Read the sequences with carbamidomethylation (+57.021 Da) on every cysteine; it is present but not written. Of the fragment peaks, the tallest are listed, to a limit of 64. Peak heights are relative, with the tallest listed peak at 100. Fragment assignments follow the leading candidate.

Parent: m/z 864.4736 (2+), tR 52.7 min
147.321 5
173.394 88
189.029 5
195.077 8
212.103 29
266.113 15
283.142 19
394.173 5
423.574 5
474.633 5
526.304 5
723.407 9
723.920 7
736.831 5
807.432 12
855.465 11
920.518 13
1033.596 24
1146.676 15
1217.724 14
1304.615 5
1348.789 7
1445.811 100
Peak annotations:
y7: 807.432
y8 +L: 920.518
y9 +L: 1033.596
y10 +I: 1146.676
y11 +A: 1217.724
y13 +PM: 1445.811
y13²⁺: 723.407
b2 +NP: 212.103
b3 +A: 283.142
b2-NH3: 195.077
b3-NH3: 266.113
precursor-H2O²⁺: 855.465
int. PMAIL: 526.304
Hits:
  NPAPMAILLFDLDGLK (confidence 90%)
Mods: none
Elemental formula: C80H130N18O22S
Theoretical neutral mass: 1726.9328 Da
Matched intensity: 67%
From protein: Response regulator PleD (pleD, A0A0D8FRH8)
Residues: 192-207
Organism: Ferrimicrobium acidiphilum
Neutral mass: 1726.933 Da

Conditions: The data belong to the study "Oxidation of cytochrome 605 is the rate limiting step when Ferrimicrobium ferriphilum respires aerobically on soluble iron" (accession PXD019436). Organism(s): Ferrimicrobium acidiphilum DSM 19497. The sample: run type: fraction series; strain: DSM 19497; material: cells; fraction: basic reverse phase fraction 04. Enzyme: trypsin. Recorded with HCD fragmentation (instrument: Orbitrap Fusion).